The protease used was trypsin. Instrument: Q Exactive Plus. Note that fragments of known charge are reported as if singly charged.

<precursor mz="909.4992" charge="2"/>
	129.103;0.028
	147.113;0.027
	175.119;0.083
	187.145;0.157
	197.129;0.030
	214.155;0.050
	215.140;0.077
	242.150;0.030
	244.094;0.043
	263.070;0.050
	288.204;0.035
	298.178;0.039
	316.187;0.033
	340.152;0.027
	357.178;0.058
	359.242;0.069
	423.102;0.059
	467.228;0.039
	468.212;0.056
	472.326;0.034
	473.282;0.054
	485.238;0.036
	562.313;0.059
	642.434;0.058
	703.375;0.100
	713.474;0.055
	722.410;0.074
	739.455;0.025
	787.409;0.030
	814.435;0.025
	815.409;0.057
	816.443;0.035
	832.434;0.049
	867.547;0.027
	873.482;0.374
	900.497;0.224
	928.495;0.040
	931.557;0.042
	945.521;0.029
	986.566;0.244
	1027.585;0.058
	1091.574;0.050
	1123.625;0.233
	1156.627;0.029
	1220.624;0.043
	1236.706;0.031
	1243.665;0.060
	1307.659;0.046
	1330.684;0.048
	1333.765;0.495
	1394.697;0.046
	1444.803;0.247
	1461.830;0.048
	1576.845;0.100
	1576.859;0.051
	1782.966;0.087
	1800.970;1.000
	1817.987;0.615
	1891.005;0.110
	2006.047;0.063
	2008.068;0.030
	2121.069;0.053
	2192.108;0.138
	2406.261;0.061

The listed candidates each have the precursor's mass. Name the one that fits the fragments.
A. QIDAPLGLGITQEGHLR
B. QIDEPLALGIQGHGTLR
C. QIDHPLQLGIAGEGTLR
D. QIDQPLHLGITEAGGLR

D

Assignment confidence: confident, 99%
Interpreted peaks: y1 at 175.119 | IT-CO internal at 187.145 | IT-H2O internal at 197.129 | a2 at 214.155 | IT internal at 215.140 | b2 at 242.150 | DQ internal at 244.094 | y2 at 288.204 | b3-NH3 at 340.152 | b3 at 357.178 | b4-H2O at 467.228 | b4-NH3 at 468.212 | y5 at 473.282 | b4 at 485.238 | y11(2+) at 562.313 | y7 at 703.375 | y14-H2O(2+) at 722.410 | b7-NH3 at 815.409 | b7 at 832.434 | y9 at 873.482 | p-H2O(2+) at 900.497 | b8-NH3 at 928.495 | b8 at 945.521 | y10 at 986.566 | y11 at 1123.625 | y12 at 1236.706 | y13 at 1333.765 | y14-NH3 at 1444.803 | y14 at 1461.830 | y15 at 1576.845 | p at 1817.987